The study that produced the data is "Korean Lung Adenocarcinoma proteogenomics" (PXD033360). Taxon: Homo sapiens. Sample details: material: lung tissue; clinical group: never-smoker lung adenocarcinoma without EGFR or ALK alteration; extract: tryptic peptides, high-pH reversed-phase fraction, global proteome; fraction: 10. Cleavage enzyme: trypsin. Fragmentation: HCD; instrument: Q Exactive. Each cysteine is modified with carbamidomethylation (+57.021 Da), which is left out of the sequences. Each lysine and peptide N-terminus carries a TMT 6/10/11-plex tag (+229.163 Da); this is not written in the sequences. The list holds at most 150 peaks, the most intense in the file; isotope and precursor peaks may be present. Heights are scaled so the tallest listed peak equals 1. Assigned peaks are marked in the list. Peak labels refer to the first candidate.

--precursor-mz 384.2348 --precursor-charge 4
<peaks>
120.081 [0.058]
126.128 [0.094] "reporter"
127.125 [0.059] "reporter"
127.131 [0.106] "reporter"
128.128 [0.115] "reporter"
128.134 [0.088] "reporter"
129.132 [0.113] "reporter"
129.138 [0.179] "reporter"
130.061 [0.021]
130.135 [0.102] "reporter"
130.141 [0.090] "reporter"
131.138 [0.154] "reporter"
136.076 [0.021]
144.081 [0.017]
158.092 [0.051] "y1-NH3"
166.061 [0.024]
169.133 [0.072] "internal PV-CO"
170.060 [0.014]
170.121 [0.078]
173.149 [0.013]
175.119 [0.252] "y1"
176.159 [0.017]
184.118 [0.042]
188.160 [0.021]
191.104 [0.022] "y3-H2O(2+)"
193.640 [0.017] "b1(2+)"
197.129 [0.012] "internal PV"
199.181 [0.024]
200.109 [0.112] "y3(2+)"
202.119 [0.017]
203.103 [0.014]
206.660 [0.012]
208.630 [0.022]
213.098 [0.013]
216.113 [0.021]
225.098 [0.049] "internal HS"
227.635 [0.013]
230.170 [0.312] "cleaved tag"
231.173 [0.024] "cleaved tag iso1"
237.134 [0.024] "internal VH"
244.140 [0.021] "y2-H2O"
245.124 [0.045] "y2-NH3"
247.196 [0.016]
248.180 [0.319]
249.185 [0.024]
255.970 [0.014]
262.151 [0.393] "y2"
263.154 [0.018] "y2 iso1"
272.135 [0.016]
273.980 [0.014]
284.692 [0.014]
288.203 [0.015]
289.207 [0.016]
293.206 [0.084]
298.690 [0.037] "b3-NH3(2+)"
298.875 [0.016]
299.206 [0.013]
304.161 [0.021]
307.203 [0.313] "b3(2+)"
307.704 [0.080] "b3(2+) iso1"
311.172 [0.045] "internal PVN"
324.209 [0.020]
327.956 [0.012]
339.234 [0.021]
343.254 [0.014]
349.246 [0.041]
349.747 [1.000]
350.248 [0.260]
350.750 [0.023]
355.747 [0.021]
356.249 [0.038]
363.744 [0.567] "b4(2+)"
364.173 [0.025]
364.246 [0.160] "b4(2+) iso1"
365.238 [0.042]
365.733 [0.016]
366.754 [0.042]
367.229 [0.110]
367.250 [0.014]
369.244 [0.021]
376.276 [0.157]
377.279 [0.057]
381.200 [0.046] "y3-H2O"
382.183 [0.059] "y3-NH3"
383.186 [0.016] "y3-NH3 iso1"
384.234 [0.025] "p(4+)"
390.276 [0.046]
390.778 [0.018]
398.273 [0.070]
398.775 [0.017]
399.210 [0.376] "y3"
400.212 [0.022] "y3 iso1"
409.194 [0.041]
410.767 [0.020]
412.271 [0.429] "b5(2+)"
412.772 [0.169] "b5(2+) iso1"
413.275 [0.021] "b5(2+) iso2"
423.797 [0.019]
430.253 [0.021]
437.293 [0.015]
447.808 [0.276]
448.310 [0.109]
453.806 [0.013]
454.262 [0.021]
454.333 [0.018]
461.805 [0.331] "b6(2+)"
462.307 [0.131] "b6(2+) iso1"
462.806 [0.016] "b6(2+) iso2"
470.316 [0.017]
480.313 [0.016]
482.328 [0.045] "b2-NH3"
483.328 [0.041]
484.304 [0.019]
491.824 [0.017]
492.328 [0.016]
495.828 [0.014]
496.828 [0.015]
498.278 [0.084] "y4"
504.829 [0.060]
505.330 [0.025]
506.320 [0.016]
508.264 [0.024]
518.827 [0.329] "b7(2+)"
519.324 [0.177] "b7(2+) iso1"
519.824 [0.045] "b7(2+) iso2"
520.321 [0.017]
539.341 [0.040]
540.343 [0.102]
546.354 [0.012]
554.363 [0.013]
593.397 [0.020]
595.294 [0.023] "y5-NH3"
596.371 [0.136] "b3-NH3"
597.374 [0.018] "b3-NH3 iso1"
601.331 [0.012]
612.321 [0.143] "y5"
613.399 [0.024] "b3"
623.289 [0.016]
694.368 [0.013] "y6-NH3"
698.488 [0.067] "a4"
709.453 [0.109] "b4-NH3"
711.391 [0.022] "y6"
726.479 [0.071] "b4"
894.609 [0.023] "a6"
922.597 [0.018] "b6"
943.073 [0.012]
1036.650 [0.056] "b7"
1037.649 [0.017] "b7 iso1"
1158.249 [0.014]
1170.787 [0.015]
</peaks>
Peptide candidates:
  RLNLPVNVHSR (99%)
Elemental formula: C64[13C]4H117N22[15N]O17; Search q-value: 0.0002; Taxon: Homo sapiens; Order not shown by the fragments: L2-N3